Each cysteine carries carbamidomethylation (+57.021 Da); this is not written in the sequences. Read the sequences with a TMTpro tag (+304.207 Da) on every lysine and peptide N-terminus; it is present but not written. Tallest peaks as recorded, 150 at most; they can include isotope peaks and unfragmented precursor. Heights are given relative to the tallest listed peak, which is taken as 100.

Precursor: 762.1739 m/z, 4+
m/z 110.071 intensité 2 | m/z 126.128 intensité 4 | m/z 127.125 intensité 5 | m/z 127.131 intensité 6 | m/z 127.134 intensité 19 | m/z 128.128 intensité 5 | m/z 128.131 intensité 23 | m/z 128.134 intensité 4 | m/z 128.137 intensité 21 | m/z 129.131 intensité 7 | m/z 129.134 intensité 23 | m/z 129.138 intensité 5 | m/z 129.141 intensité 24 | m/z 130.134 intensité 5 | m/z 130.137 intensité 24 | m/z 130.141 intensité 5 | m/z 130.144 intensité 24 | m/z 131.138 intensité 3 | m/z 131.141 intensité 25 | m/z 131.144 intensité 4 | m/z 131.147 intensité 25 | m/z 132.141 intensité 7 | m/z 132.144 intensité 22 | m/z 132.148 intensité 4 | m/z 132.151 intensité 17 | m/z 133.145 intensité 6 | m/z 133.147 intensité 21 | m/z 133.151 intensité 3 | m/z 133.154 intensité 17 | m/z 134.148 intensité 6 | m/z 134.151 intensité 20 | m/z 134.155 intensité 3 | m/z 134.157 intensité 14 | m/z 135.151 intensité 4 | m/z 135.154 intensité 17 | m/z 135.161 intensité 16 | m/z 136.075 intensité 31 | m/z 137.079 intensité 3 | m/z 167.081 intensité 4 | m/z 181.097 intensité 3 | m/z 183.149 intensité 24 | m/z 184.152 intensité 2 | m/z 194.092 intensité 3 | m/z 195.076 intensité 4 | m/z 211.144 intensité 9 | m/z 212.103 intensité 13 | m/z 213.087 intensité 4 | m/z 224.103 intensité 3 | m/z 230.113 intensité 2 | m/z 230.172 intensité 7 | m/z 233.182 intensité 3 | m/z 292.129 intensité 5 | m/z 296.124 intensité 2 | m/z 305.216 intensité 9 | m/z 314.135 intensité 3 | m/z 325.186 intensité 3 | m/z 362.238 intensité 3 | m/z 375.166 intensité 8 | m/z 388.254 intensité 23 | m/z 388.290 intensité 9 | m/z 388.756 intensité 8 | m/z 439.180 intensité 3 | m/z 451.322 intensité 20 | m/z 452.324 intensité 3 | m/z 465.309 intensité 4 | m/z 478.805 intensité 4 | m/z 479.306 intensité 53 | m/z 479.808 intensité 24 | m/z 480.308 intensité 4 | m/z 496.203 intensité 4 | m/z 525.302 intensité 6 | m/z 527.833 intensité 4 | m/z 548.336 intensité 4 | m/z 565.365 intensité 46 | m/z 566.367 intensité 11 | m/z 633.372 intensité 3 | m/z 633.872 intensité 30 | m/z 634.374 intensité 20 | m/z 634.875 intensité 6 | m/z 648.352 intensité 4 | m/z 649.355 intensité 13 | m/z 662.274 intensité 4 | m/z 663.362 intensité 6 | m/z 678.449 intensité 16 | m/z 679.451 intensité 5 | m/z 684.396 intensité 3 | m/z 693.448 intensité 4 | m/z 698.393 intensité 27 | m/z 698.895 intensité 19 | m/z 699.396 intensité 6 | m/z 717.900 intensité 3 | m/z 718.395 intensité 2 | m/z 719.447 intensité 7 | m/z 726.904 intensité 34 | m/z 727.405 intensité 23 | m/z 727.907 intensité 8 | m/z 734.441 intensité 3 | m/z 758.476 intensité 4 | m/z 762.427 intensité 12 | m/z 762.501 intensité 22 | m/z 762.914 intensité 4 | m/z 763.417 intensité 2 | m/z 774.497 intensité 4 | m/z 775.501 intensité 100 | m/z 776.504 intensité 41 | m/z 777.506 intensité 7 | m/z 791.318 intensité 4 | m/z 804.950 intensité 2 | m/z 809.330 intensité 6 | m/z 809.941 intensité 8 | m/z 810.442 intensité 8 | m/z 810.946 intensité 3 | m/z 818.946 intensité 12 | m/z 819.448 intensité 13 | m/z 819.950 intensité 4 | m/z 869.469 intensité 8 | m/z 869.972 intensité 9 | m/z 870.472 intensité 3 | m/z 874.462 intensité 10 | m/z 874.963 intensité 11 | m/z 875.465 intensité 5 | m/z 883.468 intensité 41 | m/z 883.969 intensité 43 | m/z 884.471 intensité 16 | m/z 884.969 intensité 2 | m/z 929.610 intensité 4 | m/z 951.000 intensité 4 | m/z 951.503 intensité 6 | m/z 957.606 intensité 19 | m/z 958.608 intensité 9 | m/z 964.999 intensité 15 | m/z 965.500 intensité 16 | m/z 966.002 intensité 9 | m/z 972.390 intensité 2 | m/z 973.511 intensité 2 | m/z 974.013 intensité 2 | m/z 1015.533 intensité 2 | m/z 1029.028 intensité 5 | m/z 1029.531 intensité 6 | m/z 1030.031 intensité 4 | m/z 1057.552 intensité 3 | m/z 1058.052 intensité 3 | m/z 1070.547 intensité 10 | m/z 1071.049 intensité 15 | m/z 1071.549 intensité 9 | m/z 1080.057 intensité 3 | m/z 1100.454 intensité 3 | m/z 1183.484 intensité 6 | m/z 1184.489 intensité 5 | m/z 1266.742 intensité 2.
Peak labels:
  451.322 y1 +K
  565.365 y2 +N
  678.449 y3 +L
  775.501 y4 +P
  388.254 y4(2+)
  362.238 b1 +G
  525.302 b2 +Y
  957.606 b3 +K
  479.306 b3(2+)
  527.833 b4(2+) +P
  1266.742 b6 +PD
  633.872 b6(2+)
  698.393 b7(2+) +E
  726.904 b8(2+) +G
  818.946 b10(2+) +PS
  883.468 b11(2+) +E
  964.999 b12(2+) +Y
  1029.028 b13(2+) +Q
  548.336 y2-NH3
  758.476 y4-NH3
  717.900 b8-H2O(2+)
  809.941 b10-H2O(2+)
  874.462 b11-H2O(2+)
  874.963 b11-NH3(2+)
  1070.547 b14-H2O(2+)
  1071.049 b14-NH3(2+)
  929.610 a3
  183.149 int. IP-CO
  211.144 int. IP
  212.103 int. QT-H2O
  213.087 int. PD
  230.113 int. QT
  292.129 int. YQ
  296.124 int. PSE-H2O
  314.135 int. PSE
  325.186 int. PLN
  439.180 int. PPDE
  496.203 int. PPDEG
  136.075 immonium Y
  305.216 whole tag
  126.128 reporter
  127.125 reporter
  127.131 reporter
  127.134 reporter
  128.128 reporter
  128.131 reporter
  128.134 reporter
  128.137 reporter
  129.131 reporter
  129.134 reporter
  129.138 reporter
  129.141 reporter
  130.134 reporter
  130.137 reporter
  130.141 reporter
  130.144 reporter
  131.138 reporter
  131.141 reporter
  131.144 reporter
  131.147 reporter
  132.141 reporter
  132.144 reporter
  132.148 reporter
  132.151 reporter
  133.145 reporter
  133.147 reporter
  133.151 reporter
  133.154 reporter
  134.148 reporter
  134.151 reporter
  134.155 reporter
  134.157 reporter
  135.151 reporter
  135.154 reporter
  135.161 reporter
  137.079 immonium Y iso1
  184.152 int. IP-CO iso1
  388.756 y4(2+) iso1
  452.324 y1 iso1
  479.808 b3(2+) iso1
  480.308 b3(2+) iso2
  566.367 y2 iso1
  634.374 b6(2+) iso1
  634.875 b6(2+) iso2
  679.451 y3 iso1
  698.895 b7(2+) iso1
  699.396 b7(2+) iso2
  718.395 b8-H2O(2+) iso1
  727.405 b8(2+) iso1
  727.907 b8(2+) iso2
  776.504 y4 iso1
  777.506 y4 iso2
  810.442 b10-H2O(2+) iso1
  810.946 b10-H2O(2+) iso2
  819.448 b10(2+) iso1
  819.950 b10(2+) iso2
  875.465 b11-NH3(2+) iso1
  883.969 b11(2+) iso1
  884.471 b11(2+) iso2
  884.969 b11(2+) iso3
  958.608 b3 iso1
  965.500 b12(2+) iso1
  966.002 b12(2+) iso2
  1029.531 b13(2+) iso1
  1030.031 b13(2+) iso2
  1071.549 b14-NH3(2+) iso1
Shortlist:
1) GYKPPDEGPSEYQTIPLNK (confidence 0.99)
Error: +0.8 ppm; Intensity explained: 87%; Bonds covered: 15 of 18; Source protein: COP9 signalosome complex subunit 5 (COPS5, Q92905); Position in protein: 192-210; Organism: Homo sapiens; Residues the ladder does not order: P5-D6, P9-S10, T14-I15

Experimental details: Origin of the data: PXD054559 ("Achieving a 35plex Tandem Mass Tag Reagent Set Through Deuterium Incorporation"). Species of origin: Homo sapiens. The sample: material: cells. The enzyme used for digestion was trypsin. Fragmentation = HCD.